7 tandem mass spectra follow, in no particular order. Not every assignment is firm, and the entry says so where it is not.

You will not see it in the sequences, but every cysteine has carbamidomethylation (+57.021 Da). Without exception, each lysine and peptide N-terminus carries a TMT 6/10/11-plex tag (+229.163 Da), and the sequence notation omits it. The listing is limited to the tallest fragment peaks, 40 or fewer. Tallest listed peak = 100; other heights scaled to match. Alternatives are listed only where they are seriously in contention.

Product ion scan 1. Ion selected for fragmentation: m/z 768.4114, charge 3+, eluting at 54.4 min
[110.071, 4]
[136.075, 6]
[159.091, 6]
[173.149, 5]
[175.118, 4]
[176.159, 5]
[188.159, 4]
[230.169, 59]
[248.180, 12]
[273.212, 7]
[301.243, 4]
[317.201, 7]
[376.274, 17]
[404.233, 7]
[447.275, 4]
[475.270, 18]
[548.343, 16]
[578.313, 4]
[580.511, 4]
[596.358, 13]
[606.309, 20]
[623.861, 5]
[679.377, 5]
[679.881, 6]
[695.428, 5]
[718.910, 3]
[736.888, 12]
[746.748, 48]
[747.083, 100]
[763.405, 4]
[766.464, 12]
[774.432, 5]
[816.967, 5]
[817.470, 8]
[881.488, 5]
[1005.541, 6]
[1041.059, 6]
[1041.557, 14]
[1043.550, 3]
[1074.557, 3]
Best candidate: SSAMPVM[Oxidation]KDDAVGYK as its M+1 isotope, probability 95%
Modifications: oxidation on M7 | Matched intensity: 68% | Taxon: Mus musculus
Ions assigned:
ion	m/z
Y immonium	136.075
tag ion	230.169
b1	317.201
y1	376.274
b2	404.233
a3	447.275
b3	475.270
a4	578.313
y3	596.358
b4	606.309
y4	695.428
precursor-CH4SO^3	746.748
precursor-CH4SO^3 iso1	747.083
y5	766.464
y6	881.488

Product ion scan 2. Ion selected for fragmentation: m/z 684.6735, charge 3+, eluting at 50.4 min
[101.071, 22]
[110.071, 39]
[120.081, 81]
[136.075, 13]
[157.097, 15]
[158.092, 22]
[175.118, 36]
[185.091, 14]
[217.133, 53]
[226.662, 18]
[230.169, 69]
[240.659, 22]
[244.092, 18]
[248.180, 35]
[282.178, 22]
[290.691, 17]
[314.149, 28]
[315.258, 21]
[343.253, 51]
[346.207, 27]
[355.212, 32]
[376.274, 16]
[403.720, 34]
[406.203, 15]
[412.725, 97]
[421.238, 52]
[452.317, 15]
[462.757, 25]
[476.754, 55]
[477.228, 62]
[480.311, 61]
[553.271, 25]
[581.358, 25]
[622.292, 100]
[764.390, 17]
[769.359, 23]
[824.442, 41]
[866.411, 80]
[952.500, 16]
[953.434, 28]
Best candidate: LHTQDQFSPFS[Dehydrated]FSSGR, probability 90%
Modifications: dehydration on S11 | Matched intensity: 81% | Taxon: Mus musculus
Ions assigned:
ion	m/z
Q immonium	101.071
H immonium	110.071
F immonium	120.081
SP-CO internal	157.097
y1-NH3	158.092
y1	175.118
SP internal	185.091
tag ion	230.169
b2^2	240.659
QD internal	244.092
b3-H2O^2	282.178
PFS[Dehydrated] internal	314.149
a1	315.258
b1	343.253
b4-H2O^2	346.207
b4^2	355.212
b5-H2O^2	403.720
y4	406.203
b5^2	412.725
a2	452.317
b6^2	476.754
y9^2	477.228
b2	480.311
y5	553.271
b3	581.358
y6	622.292
y7	769.359
b5	824.442
y8	866.411
b6	952.500

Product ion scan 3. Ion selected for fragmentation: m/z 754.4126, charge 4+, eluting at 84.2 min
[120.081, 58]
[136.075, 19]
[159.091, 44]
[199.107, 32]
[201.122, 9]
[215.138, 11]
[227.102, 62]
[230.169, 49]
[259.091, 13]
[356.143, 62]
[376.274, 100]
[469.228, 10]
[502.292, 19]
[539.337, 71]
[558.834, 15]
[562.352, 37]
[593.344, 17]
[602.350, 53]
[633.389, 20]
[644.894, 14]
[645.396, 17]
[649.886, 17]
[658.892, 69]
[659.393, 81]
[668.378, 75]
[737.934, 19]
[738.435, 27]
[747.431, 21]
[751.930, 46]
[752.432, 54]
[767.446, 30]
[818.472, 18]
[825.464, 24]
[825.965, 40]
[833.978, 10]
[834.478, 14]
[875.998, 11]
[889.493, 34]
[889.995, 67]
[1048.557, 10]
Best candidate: SAEKEISLWFQPEELVEYK as its M+2 isotope, probability 60% or SAEKEISLWFQ[Deamidated]PEELVEYK as its M+1 isotope, probability 35%
A deamidated peptide is hard to tell from a heavier isotope of the unmodified one.
Taxon: Mus musculus
Ions assigned for the first candidate:
ion	m/z
F immonium	120.081
Y immonium	136.075
W immonium	159.091
PE-CO internal	199.107
IS internal	201.122
PE internal	227.102
tag ion	230.169
EE internal	259.091
PEE internal	356.143
y1	376.274
PEEL internal	469.228
b5^2	502.292
y2	539.337
b6^2	558.834
b7-H2O^2	593.344
b7^2	602.350
b8-H2O^2	649.886
b8^2	658.892
b8^2 iso1	659.393
y3	668.378
b9^2	751.930
b9^2 iso1	752.432
y4	767.446
b10^2	825.464
b10^2 iso1	825.965
b11^2	889.493
b11^2 iso1	889.995

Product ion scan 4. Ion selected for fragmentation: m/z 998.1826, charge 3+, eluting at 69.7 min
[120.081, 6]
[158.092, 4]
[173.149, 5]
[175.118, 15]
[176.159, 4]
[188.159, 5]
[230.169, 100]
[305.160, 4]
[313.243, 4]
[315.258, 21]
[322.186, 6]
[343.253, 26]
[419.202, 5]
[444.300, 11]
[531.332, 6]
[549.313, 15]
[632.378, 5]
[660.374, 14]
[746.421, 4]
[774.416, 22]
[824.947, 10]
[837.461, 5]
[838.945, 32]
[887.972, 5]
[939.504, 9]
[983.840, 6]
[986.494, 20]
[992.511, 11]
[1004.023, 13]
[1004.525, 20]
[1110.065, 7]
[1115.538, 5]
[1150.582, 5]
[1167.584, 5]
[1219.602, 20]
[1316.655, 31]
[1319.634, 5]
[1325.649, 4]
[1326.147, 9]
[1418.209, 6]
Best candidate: ITSENPDEGFKPS[Dehydrated]SGTVQELNFR, probability 80% or something else, probability 20%
Ions assigned:
ion	m/z
F immonium	120.081
y1-NH3	158.092
y1	175.118
tag ion	230.169
y2-NH3	305.160
a1	315.258
y2	322.186
b1	343.253
y3-NH3	419.202
b2	444.300
b3	531.332
y4	549.313
a4	632.378
b4	660.374
a5	746.421
b5	774.416
y13^2	837.461
b11^2	838.945
y15^2	939.504
b7	986.494
precursor-NH3^3	992.511
y16^2	1004.023
y16^2 iso1	1004.525
y18^2	1110.065
b8	1115.538
y10	1150.582
y11	1219.602
y12	1316.655
b10	1319.634
y22^2	1325.649
y22^2 iso1	1326.147

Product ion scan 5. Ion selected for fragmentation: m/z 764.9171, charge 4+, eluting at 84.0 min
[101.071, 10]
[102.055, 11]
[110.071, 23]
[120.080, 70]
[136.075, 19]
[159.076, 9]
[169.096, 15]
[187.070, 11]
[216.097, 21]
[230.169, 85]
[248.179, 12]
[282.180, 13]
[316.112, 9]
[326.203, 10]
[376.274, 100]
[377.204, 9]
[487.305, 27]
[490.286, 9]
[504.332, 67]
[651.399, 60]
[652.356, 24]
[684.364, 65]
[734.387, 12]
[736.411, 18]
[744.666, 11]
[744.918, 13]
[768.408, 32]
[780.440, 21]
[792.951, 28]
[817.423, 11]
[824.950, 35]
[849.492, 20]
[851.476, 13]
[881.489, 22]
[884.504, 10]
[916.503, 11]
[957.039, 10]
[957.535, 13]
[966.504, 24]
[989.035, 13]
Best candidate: M[Oxidation]IFEDEKPALLSQIDAEFQK as its M+1 isotope, probability 98%
Modifications: oxidation on M1 | Matched intensity: 79% | Taxon: Mus musculus
Ions assigned:
ion	m/z
Q immonium	101.071
E immonium	102.055
F immonium	120.080
DA-CO internal	159.076
PA internal	169.096
DA internal	187.070
SQ internal	216.097
tag ion	230.169
PAL internal	282.180
DAE internal	316.112
y3^2	326.203
y1	376.274
b1	377.204
y2-NH3	487.305
b2	490.286
y2	504.332
y3	651.399
b7^2	684.364
b9^2	768.408
y4	780.440
b5-CH4SO	817.423
b10^2	824.950
y5	851.476
b11^2	881.489
b12-NH3^2	916.503
y6	966.504
b13^2	989.035

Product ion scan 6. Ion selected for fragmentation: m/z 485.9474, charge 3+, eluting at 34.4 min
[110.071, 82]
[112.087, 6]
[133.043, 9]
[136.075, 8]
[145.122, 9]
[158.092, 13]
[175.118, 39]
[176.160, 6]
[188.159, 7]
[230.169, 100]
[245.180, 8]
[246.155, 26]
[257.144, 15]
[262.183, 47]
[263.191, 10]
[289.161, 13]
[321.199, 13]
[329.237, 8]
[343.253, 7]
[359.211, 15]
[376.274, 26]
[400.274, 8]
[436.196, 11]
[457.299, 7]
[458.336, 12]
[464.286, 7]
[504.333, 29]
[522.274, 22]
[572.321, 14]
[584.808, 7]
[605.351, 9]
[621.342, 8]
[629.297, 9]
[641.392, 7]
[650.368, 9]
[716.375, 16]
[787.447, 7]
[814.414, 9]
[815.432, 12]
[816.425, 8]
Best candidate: VQN[Deamidated]GSVHQK, probability 99%
Modifications: deamidation on N3 | Matched intensity: 45% | Taxon: Mus musculus
Ions assigned:
ion	m/z
H immonium	110.071
tag ion	230.169
y3^2	321.199
b1	329.237
y1	376.274
b2	457.299
y2	504.333
b3	572.321
y3	641.392
b5	716.375

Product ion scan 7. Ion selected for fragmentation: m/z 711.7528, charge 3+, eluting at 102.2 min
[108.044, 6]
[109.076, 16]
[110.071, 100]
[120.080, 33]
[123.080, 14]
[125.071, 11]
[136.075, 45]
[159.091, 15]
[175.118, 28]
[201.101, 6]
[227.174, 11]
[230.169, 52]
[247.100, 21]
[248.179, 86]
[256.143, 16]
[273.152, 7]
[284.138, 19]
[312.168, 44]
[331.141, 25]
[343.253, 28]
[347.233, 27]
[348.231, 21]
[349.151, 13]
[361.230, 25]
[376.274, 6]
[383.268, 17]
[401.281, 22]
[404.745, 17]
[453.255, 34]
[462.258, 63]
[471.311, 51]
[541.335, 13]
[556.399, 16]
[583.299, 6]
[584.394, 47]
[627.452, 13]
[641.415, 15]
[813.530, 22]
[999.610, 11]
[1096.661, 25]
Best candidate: IQLHSDLPWWLILIR as its M+1 isotope, probability 99%
Modifications: only the fixed ones | Matched intensity: 59% | Taxon: Mus musculus
Ions assigned:
ion	m/z
H immonium	110.071
W immonium	159.091
y1	175.118
LI internal	227.174
tag ion	230.169
PW-CO internal	256.143
PW internal	284.138
b1	343.253
b4^2	361.230
y3	401.281
b5^2	404.745
b6-H2O^2	453.255
b6^2	462.258
b2	471.311
a3	556.399
LPWW internal	583.299
b3	584.394
y5	627.452
y6	813.530
y7	999.610
y8	1096.661

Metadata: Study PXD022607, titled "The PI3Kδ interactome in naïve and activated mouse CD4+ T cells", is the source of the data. Sample origin: Mus musculus. Conditions of this sample: material: CD4+ T cell blasts; extract: streptavidin affinity purification; mixed: p110δ-AviTag vs control pull-down, unstimulated vs TCR-stimulated. The peptides result from digestion with trypsin. The instrument was Q Exactive Plus, and the fragmentation method was HCD.